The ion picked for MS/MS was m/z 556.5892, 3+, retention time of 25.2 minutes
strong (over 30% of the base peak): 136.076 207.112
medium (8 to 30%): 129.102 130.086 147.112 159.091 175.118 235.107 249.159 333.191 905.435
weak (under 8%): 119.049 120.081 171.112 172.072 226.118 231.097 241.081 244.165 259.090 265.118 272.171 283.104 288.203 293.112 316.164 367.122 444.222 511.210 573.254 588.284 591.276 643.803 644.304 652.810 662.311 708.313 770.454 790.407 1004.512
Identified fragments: 129.102 is y1-H2O, 130.086 is y1-NH3, 136.076 is Y immonium, 147.112 is y1, 159.091 is W immonium, 172.072 is int(GN), 207.112 is a2, 231.097 is int(EE-CO), 235.107 is b2, 241.081 is int(EE-H2O), 259.090 is int(EE), 265.118 is int(YE-CO), 293.112 is int(YE), 316.164 is y2-NH3, 333.191 is y2, 444.222 is y3-H2O, 588.284 is y10^2, 591.276 is y4, 643.803 is y11-H2O^2, 644.304 is y5-H2O, 652.810 is y11^2, 662.311 is y5, 790.407 is y6, 905.435 is y7, 1004.512 is y8
Putative peptide: AYEEGNVDKAEEWK - confident
PTMs: none
Molecular formula: C73H106N18O27
Calculated monoisotopic mass: 1666.7475 Da
Matched intensity: 81%
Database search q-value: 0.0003
Protein's organism: Saccharomyces cerevisiae

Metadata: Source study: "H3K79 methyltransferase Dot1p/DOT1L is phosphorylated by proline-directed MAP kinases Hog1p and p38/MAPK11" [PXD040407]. Organism(s): Saccharomyces cerevisiae. Conditions of this sample: material: purified Dot1p protein (gel band). Cleavage enzyme: trypsin. Mass spectrometer: Q Exactive HF.